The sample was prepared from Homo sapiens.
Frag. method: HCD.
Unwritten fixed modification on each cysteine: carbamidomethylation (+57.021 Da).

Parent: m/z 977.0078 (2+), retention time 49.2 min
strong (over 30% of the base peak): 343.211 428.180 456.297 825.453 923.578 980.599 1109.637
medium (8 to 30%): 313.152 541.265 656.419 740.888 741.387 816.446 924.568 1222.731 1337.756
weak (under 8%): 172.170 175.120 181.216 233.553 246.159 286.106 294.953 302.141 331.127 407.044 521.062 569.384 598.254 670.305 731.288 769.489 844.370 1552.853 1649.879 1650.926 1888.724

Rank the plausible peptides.
- SSEPSQDIEGPGLSILPAR [very strong, 99%]

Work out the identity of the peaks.
y1 (175.120), y2 (246.159), b3-H2O (286.106), internal-PSQ (313.152), internal-SQD (331.127), y3 (343.211), internal-PSQD (428.180), y4 (456.297), internal-PSQDI (541.265), y5 (569.384), b6-H2O (598.254), y6 (656.419), b7 (731.288), y7 (769.489), y16-H2O++ (816.446), y16++ (825.453), b8 (844.370), y9 (923.578), y10 (980.599), y11 (1109.637), y12 (1222.731), y13 (1337.756), y15 (1552.853), y16 (1649.879)

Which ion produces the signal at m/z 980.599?
You are looking at y10 at m/z 980.599, which corresponds to the last 10 residues (GPGLSILPAR), charge 1+.

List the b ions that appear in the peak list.
b7 and b8.

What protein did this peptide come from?
Ciliated left-right organizer ZP-N domains-containing protein (CIROZ, Q8N9H9), residues 645 to 663.

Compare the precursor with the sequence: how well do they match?
Error in ppm: +8.2 (calculated m/z 976.9998).